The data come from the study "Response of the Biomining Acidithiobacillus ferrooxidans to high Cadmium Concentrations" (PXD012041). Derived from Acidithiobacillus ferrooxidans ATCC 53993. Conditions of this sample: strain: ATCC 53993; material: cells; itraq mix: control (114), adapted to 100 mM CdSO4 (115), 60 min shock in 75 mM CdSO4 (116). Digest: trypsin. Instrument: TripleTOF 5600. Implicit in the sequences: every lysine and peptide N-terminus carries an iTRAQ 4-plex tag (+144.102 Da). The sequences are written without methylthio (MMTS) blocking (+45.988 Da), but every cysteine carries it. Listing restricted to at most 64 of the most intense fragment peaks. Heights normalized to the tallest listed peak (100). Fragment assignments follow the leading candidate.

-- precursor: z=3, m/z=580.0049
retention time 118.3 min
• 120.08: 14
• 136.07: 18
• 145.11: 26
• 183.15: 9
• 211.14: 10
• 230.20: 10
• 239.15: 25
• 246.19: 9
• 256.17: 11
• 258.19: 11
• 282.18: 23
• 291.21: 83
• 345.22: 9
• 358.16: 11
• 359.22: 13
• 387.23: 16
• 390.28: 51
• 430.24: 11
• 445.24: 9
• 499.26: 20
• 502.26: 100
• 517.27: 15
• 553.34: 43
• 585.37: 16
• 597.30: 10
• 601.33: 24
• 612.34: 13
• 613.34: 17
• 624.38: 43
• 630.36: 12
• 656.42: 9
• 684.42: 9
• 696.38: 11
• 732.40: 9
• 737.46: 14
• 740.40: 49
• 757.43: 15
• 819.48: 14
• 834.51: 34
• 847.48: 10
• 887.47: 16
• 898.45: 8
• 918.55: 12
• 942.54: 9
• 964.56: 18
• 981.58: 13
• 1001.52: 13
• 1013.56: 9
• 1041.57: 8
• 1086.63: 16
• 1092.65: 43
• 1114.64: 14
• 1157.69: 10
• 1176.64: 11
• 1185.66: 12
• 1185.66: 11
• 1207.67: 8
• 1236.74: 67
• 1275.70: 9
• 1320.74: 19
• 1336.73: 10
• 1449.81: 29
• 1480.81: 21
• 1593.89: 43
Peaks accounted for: 120.08 F immonium; 136.07 Y immonium; 145.11 tag ion; 183.15 internal PL-CO; 211.14 internal PL; 230.20 a1; 256.17 internal VR; 258.19 b1; 282.18 internal PLA; 291.21 y1; 387.23 b2; 390.28 y2; 445.24 internal PLAY; 502.26 b3; 553.34 y3; 601.33 b4; 624.38 y4; 732.40 y11-NH3++; 737.46 y5; 740.40 b5-NH3; 757.43 b5; 834.51 y6; 887.47 b6-NH3; 964.56 y7-NH3; 981.58 y7; 1086.63 a8; 1114.64 b8; 1185.66 b9; 1236.74 y9; 1480.81 y11
Call: LEDVRFPLAYVK 50% or LEDVRFPIAYVK 50%
Neutral mass: 1736.993 Da